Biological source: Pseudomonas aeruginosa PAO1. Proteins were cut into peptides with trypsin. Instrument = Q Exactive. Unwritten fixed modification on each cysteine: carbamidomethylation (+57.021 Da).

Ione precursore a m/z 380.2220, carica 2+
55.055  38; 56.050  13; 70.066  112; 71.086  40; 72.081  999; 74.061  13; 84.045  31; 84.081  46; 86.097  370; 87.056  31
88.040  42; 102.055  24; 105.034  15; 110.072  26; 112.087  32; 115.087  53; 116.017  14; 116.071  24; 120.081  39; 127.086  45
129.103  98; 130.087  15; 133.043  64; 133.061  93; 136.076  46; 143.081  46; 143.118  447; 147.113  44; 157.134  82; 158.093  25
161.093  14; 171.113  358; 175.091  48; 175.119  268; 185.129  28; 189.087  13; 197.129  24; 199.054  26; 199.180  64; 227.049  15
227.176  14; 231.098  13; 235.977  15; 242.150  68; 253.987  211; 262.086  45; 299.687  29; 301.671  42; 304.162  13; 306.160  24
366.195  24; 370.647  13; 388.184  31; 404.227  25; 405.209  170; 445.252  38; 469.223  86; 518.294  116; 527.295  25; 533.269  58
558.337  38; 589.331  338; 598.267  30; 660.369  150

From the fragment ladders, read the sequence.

The precursor's neutral mass is 758.429 Da, given m/z 380.2220 and charge 2+.

The y ions, taken from the C-terminus, build up from water plus a proton (19.018):
y1 175.119: +156.101 = R
y2 304.162: +129.043 = E
y3 405.209: +101.047 = T
y4 518.294: +113.085 = L/I
y5 589.331: +71.037 = A
y6 660.369: +71.038 = A
From the end of the y ladder to the whole peptide (MH+): 99.07 = V

b series (read from the N-terminus; start 1.007, a proton):
b2 171.113: +170.106 = a gap that fits A + V, or G + L/I (order open)
b3 242.150: +71.037 = A

Matched to VAAITER, 758.429 Da calc. The ladders do not distinguish L from I.

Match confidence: very high
What each peak is:
72.08  immonium V
143.12  a2
86.10  immonium L/I
171.11  b2
589.33  y5
175.12  y1
405.21  y3
660.37  y6
518.29  y4
157.13  internal AI-CO
242.15  b3
115.09  internal AA-CO
143.08  internal AA
112.09  immonium R-NH3
84.05  immonium E-H2O
388.18  y3-NH3
185.13  internal AI
158.09  y1-NH3
102.06  immonium E
74.06  immonium T
231.10  internal TE
304.16  y2